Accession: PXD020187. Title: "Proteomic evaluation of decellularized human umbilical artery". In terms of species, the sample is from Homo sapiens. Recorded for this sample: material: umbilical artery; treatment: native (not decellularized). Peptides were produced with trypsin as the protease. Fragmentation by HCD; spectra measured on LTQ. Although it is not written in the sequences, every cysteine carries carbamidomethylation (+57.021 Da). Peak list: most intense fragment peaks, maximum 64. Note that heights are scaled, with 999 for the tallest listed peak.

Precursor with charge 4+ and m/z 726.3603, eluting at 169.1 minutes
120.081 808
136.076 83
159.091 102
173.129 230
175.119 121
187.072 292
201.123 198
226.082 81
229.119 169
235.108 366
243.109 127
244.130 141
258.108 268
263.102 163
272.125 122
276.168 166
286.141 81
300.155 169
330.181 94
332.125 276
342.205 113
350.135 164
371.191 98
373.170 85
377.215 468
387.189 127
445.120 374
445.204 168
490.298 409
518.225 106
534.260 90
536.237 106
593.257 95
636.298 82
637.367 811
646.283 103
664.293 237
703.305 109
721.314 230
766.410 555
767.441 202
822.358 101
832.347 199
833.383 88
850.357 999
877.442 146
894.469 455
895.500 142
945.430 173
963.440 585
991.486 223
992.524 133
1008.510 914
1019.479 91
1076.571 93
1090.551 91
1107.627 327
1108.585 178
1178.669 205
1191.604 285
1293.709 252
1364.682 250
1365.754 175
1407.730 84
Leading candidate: TPSSYGAGELLDFSLADAVNQEFLTTR
Probability: 99%
PTMs: none
Error: +3.1 ppm
Bonds covered: 17 of 26
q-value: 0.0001
From protein: Desmin (DES, P17661)
Position in protein: 79-105
Measured neutral mass: 2901.412 Da
Order not fixed by the main ion series: T1-S3, L11-L15, A16-V19
Fragment assignments: y1 175.12; y2 276.17; y3 377.22; y4 490.30; y5 637.37; y6 766.41; y7 894.47; y8 1008.51; y12 1364.68; b3 286.14; b4 373.17; b5 536.24; b6 593.26; b7 664.29; b8 721.31; b9 850.36; b10 963.44; y7-NH3 877.44; y8-NH3 991.49; y9-NH3 1090.55; b5-H2O 518.23; b7-H2O 646.28; b8-H2O 703.31; b9-H2O 832.35; b10-H2O 945.43; a7 636.30; a9 822.36; internal SL-CO 173.13; internal GE 187.07; internal SL 201.12; internal LD 229.12; internal FS 235.11; internal NQ 243.11; internal QE 258.11; internal DF 263.10; internal PSS 272.13; internal GEL 300.16; internal DFS-H2O 332.13; internal LLD 342.21; internal DFS 350.14; internal AGEL 371.19; internal SLAD 387.19; imm F 120.08; imm Y 136.08